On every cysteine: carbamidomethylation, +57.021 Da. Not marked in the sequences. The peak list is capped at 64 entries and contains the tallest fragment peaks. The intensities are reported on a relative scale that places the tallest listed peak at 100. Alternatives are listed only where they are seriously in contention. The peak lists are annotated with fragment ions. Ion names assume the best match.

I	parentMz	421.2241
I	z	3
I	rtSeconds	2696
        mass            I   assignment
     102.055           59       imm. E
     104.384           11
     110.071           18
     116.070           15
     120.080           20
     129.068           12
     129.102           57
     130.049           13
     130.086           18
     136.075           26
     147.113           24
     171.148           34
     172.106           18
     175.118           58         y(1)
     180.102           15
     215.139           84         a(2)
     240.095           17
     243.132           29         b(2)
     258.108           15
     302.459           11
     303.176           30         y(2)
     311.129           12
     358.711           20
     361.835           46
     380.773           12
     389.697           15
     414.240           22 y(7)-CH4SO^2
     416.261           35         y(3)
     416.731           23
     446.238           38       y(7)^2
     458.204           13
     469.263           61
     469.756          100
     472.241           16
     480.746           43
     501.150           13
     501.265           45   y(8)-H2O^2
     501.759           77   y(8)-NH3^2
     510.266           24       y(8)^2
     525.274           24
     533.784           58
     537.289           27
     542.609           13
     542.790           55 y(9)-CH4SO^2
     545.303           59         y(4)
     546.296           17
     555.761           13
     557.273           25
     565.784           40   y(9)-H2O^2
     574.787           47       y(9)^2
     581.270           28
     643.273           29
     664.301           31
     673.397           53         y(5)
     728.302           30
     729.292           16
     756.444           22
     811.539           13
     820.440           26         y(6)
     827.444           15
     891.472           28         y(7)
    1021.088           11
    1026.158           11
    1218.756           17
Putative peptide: LEQAM[Oxidation]KEIQR
Confidence in the match: 99%
Modified residues: oxidation on M5; Monoisotopic mass: 1260.6496 Da; Mass error: +0.7 ppm; Cleavages seen: 9 of 9; From protein: Nucleoprotein TPR (TPR, P12270); Protein positions: 458-467; Taxon: Homo sapiens

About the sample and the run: Species sampled: Homo sapiens. The proteins were cleaved with trypsin. Note that fragmentation was by HCD.